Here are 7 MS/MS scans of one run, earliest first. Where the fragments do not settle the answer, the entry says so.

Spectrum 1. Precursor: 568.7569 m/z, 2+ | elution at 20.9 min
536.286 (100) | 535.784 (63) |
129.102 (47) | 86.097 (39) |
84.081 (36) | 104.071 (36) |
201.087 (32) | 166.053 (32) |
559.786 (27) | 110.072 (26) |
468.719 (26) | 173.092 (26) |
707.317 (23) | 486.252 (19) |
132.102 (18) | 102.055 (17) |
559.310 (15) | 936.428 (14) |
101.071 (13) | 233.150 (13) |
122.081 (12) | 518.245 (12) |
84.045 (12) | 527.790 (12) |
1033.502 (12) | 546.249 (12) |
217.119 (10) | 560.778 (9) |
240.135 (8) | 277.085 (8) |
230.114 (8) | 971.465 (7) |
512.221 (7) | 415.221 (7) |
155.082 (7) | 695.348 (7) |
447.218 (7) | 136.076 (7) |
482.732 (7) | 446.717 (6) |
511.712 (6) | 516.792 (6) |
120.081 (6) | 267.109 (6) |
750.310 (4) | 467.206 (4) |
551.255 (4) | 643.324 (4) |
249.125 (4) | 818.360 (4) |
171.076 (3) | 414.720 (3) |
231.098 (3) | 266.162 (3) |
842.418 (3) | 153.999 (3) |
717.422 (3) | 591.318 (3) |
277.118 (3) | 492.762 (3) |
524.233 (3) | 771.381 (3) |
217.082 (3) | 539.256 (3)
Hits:
  AETQHKFEM(+15.99): 95%
Precursor error: +2.1 ppm
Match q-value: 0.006
Marked peaks: 166.05: y1, 707.32: y5, 936.43: y7, 468.72: y7++, 201.09: b2, 695.35: b6, 842.42: b7, 971.47: b8, 231.10: y2-CH4SO, 277.09: y2-H2O, 277.12: y4-NH3++, 643.32: y5-CH4SO, 771.38: y6-CH4SO, 818.36: y6-NH3, 524.23: y8-H2O++, 173.09: a2, 84.05: immonium E-H2O, 84.08: immonium K-NH3, 101.07: immonium Q, 102.06: immonium E, 110.07: immonium H, 120.08: immonium F

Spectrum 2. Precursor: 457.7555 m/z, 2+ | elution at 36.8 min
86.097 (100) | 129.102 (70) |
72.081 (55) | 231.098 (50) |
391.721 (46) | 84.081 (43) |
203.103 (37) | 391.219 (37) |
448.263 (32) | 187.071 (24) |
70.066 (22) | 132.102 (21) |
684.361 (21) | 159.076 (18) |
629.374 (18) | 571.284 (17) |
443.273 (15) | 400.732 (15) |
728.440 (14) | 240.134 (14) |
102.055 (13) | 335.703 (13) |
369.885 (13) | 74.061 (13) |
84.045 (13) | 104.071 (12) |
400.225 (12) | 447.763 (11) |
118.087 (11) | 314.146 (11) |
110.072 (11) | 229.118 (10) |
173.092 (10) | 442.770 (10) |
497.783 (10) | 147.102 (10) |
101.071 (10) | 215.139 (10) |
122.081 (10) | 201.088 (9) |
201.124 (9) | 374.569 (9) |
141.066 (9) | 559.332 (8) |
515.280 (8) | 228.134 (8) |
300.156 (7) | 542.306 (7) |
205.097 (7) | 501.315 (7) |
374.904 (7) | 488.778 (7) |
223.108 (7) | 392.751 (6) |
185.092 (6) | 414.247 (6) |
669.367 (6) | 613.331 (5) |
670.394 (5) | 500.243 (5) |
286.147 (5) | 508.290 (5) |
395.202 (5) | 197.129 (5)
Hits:
  GEVQRVQV: 99%
Precursor error: -1.8 ppm
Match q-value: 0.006
Marked peaks: 118.09: y1, 501.32: y4, 629.37: y5, 728.44: y6, 187.07: b2, 669.37: b6, 228.13: y2-H2O, 229.12: y2-NH3, 159.08: a2, 72.08: immonium V, 84.05: immonium E-H2O, 101.07: immonium Q, 102.06: immonium E

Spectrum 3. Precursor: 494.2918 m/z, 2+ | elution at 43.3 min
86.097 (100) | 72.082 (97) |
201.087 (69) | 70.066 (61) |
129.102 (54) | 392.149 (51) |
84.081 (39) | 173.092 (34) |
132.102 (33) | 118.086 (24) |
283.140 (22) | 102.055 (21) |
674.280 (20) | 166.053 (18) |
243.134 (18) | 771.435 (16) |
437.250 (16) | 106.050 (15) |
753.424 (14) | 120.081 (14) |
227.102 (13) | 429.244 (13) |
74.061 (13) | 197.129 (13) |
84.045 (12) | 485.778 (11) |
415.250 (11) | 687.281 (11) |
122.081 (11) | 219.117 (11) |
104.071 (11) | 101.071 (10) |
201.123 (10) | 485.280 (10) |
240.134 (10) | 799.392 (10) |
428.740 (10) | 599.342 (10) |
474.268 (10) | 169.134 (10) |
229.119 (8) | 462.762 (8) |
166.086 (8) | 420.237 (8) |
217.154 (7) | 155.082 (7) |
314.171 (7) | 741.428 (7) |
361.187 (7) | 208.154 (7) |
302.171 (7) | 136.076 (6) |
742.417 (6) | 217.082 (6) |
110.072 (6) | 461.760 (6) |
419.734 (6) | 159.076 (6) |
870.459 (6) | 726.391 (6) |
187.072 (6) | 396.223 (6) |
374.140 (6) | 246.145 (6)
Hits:
  KELEVKEL: 70%
Marked peaks: 132.10: y1, 599.34: b5, 428.74: b7++, 243.13: y2-H2O, 240.13: b2-H2O, 419.73: b7-H2O++, 420.24: b7-NH3++, 485.28: p-H2O++, 485.78: p-NH3++, 72.08: immonium V, 84.05: immonium E-H2O, 84.08: immonium K-NH3, 86.10: immonium L/I, 102.06: immonium E

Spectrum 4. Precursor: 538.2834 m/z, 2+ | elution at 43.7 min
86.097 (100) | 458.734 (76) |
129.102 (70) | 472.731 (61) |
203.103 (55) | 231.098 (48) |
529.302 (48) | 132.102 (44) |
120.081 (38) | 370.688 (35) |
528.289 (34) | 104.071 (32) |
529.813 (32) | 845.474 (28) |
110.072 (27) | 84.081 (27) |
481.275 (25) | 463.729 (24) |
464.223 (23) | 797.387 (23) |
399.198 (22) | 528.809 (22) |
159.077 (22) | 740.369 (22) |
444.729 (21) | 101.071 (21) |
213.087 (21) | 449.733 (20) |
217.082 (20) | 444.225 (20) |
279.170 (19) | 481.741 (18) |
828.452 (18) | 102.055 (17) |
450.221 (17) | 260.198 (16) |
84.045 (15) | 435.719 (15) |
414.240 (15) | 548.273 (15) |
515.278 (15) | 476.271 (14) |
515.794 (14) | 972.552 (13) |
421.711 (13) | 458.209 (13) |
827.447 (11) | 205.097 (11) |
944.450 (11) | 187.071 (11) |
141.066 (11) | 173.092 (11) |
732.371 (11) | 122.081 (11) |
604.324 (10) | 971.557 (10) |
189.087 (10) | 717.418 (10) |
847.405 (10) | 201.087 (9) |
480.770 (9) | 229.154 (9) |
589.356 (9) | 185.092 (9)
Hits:
  TEQQISEKL: 98%
Precursor error: -3.2 ppm
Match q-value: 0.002
Marked peaks: 132.10: y1, 260.20: y2, 476.27: y4, 589.36: y5, 717.42: y6, 845.47: y7, 231.10: b2, 828.45: y7-NH3, 414.24: y7-H2O++, 213.09: b2-H2O, 463.73: b8-H2O++, 464.22: b8-NH3++, 203.10: a2, 84.05: immonium E-H2O, 84.08: immonium K-NH3, 86.10: immonium L/I, 101.07: immonium Q, 102.06: immonium E

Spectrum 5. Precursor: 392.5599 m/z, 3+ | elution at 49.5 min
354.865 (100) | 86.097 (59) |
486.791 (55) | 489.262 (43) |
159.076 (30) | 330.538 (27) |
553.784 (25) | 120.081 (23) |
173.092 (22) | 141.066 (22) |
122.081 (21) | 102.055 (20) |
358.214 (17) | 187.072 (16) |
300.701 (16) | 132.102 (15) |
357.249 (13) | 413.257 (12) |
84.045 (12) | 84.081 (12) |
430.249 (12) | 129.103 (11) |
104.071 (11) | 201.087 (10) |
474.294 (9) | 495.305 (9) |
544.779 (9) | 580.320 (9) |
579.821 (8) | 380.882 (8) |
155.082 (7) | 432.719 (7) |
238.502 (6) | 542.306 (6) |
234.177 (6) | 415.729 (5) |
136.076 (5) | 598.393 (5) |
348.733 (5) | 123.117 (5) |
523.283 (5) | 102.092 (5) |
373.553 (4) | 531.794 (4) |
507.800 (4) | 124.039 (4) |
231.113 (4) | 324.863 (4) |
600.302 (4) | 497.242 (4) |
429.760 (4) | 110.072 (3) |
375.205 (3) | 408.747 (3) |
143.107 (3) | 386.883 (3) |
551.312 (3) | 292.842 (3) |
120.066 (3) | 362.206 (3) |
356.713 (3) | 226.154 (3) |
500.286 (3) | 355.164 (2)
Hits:
  GEFERLRRL: 80%
Marked peaks: 132.10: y1, 357.25: y5++, 495.31: y7++, 330.54: y7+++, 373.55: y8+++, 187.07: b2, 348.73: y5-NH3++, 413.26: y6-NH3++, 486.79: y7-NH3++, 551.31: y8-NH3++, 159.08: a2, 386.88: p-NH3+++, 84.05: immonium E-H2O, 86.10: immonium L/I, 102.06: immonium E, 120.08: immonium F

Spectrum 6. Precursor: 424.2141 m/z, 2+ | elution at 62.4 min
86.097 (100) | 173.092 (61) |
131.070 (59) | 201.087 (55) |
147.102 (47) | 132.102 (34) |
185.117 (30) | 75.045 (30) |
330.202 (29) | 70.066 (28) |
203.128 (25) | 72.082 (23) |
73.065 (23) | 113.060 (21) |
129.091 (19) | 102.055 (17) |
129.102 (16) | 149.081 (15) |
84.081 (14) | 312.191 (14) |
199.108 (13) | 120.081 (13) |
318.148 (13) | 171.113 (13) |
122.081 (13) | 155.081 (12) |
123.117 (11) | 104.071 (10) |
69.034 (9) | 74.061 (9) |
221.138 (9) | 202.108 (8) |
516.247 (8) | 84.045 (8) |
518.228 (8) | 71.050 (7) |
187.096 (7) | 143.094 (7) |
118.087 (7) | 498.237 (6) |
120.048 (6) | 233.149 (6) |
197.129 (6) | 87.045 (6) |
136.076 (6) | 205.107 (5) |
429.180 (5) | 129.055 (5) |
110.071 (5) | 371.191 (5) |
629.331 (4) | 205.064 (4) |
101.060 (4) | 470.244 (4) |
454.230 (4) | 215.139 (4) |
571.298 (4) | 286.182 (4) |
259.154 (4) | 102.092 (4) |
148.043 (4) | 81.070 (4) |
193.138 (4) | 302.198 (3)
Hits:
  AELGM(+15.99)PTL: 99%
Precursor error: -2.4 ppm
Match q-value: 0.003
Marked peaks: 132.10: y1, 233.15: y2, 330.20: y3, 201.09: b2, 371.19: b4, 518.23: b5, 215.14: y2-H2O, 312.19: y3-H2O, 516.25: y5-H2O, 629.33: y6-H2O, 454.23: b5-CH4SO, 173.09: a2, 318.15: int(LGM(+15.99)), 70.07: immonium P, 74.06: immonium T, 84.05: immonium E-H2O, 86.10: immonium L/I, 102.06: immonium E

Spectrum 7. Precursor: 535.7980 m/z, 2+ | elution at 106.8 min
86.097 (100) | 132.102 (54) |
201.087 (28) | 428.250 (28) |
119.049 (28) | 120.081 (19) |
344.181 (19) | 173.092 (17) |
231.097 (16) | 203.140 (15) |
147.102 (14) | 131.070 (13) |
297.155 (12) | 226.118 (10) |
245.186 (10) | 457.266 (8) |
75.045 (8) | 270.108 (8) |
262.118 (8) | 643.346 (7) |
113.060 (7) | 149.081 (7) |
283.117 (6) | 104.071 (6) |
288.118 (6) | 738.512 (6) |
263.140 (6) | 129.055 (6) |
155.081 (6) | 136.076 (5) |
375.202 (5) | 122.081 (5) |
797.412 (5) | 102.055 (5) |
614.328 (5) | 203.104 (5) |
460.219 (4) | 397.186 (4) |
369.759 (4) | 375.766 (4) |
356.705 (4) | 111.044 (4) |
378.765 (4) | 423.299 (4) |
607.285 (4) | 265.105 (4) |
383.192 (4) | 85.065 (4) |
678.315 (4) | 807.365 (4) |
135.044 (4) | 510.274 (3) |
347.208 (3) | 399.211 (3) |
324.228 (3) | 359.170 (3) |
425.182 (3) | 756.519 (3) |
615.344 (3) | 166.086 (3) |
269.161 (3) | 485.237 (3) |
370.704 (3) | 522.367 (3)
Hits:
  TELLWPGAAL: 99%
Precursor error: +0.6 ppm
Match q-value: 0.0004
Marked peaks: 132.10: y1, 203.14: y2, 428.25: y5, 614.33: y6, 231.10: b2, 344.18: b3, 457.27: b4, 643.35: b5, 797.41: b7, 203.10: a2, 155.08: int(PG), 226.12: int(PGA), 297.16: int(PGAA), 86.10: immonium L/I, 102.06: immonium E

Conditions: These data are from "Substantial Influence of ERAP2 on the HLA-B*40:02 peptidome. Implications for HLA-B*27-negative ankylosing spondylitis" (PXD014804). Organism of origin: Homo sapiens. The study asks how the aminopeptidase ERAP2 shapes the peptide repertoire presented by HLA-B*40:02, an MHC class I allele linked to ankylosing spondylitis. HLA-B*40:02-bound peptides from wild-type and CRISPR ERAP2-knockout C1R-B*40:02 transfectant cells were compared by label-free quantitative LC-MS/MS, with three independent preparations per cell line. The sample: strain: HMy2.C1R transfected with HLA-B*40:02; material: B lymphoblastoid cells; extract: HLA class I-bound peptides (W6/32 immunoaffinity, acid elution). Digestion protocol: none (no protease). Recorded with HCD fragmentation (instrument: Q Exactive).